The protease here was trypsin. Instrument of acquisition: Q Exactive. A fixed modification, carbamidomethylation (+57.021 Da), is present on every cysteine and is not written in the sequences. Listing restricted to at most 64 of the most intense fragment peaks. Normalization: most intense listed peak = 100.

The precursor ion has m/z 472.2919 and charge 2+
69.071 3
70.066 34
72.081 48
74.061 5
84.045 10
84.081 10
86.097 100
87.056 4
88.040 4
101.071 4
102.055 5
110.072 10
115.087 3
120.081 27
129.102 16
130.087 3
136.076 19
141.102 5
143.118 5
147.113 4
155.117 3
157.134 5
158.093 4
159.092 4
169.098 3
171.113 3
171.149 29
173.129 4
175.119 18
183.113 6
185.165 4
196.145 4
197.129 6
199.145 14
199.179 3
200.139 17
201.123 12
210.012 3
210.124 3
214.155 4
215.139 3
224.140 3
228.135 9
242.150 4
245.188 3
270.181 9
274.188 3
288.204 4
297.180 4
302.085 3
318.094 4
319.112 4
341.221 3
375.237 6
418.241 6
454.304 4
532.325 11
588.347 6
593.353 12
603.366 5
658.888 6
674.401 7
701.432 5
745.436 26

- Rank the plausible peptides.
  VVAAAPLFR
Probability: 98%

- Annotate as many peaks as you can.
  immonium P = 70.066; immonium V = 72.081; immonium L/I = 86.097; immonium F = 120.081; int(AP-CO) = 141.102; int(VA-CO) = 143.118; y1-NH3+ = 158.093; int(AP) = 169.098; int(VA) = 171.113; a2+ = 171.149; y1+ = 175.119; b2+ = 199.145; int(VAA) = 242.150; b3+ = 270.181; b4+ = 341.221; y3-NH3+ = 418.241; y4+ = 532.325; y5+ = 603.366; y6+ = 674.401; y7+ = 745.436

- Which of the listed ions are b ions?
  b2, b3 and b4.

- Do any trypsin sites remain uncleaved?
  Missed sites: 0.

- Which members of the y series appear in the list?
  y1, y4, y5, y6 and y7.

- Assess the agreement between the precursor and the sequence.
  From the calculated m/z, 472.2898, an error of +4.4 ppm follows.